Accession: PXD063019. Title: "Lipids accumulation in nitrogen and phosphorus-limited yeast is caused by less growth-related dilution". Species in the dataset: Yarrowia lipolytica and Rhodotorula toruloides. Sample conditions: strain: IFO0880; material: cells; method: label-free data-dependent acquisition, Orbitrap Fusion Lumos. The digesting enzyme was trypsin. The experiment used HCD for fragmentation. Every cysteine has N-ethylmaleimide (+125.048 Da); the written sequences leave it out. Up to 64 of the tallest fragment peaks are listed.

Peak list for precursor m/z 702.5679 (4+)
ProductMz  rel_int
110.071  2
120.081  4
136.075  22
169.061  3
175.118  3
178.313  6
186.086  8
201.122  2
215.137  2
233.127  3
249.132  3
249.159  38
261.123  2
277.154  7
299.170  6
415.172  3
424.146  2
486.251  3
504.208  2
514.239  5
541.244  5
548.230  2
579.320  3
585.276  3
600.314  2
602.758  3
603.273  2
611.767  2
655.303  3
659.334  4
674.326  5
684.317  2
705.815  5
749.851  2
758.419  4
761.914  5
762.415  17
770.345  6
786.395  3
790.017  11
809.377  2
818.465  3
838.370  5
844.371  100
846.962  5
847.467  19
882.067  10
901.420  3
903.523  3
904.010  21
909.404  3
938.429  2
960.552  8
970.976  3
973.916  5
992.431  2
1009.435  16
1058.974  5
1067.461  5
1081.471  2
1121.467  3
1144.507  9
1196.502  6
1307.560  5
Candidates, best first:
1) YIYGGHVAEFMETLEEEDDERFK | 0.99
Modifications: none; Elemental formula: C125H179N29O43S; Precursor error: -0.3 ppm; Intensity explained: 56%; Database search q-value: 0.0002
Ion assignments: y4 (579.320), y6 (809.377), y7 (938.429), y8 (1067.461), y9 (1196.502), y10^2+ (655.303), y11^2+ (705.815), y12^2+ (770.345), y14^2+ (909.404), y15^2+ (973.916), y16^2+ (1009.435), y17^2+ (1058.974), y20^3+ (790.017), y21^3+ (844.371), y22^3+ (882.067), b2 (277.154), a2 (249.159), internal-TL (215.137), internal-YGGH (415.172), imm(H) (110.071), imm(F) (120.081), imm(Y) (136.075)